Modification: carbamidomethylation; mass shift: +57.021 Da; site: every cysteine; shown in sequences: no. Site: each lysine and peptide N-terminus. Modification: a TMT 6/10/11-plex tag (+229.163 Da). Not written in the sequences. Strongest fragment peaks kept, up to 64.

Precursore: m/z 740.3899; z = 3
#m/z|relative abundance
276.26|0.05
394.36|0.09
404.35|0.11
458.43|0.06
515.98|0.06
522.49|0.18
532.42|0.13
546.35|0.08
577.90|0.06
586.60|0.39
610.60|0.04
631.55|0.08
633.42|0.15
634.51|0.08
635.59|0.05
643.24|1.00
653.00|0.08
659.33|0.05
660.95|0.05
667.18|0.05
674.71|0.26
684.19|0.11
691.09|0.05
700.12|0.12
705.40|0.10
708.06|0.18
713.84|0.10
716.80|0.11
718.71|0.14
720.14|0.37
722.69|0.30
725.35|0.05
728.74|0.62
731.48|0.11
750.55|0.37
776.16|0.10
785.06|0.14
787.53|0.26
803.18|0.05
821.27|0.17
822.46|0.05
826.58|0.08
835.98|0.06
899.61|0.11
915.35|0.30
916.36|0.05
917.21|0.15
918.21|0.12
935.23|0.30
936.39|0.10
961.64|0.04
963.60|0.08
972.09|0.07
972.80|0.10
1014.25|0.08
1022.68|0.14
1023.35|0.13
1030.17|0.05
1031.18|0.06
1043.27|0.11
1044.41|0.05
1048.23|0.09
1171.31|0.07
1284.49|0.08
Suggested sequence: STQQLQQQLNTSTQQTR (confidence 99%)
Modified residues: only the fixed ones; Precursor error: -1.2 ppm; Protein match: Ankyrin repeat domain-containing protein 11 (ANKRD11, Q6UB99); Residues: 2392-2408; Organism: Homo sapiens; Neutral mass: 2218.148 Da; Order not fixed by the main ion series: S1-Q3, Q4-L5
Peak assignments:
b9(2+)	643.24
b8(2+)	586.60
b11(2+)	750.55
y6	720.14
b6	915.35
b5	787.53
y12-H2O(2+)	708.06
b7(2+)	522.49
y7	821.27
y5	633.42
b12-H2O(2+)	785.06
b16(2+)	1023.35
y4	532.42
b10(2+)	700.12
y3	404.35
y12(2+)	716.80
b14-H2O(2+)	899.61
b15(2+)	972.80
b5(2+)	394.36
y5 iso1	634.51
b3	546.35
y11(2+)	653.00
b16-H2O(2+)	1014.25
b15-H2O(2+)	963.60
y9-H2O(2+)	515.98
y2	276.26
b10-H2O(2+)	691.09
y7 iso1	822.46
b6 iso1	916.36

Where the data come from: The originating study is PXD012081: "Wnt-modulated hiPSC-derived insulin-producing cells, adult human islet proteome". Organism of origin: Homo sapiens. Digestion protease: trypsin. Acquired on Orbitrap Fusion with CID. Low-resolution MS/MS; allow 0.5 m/z on fragment masses.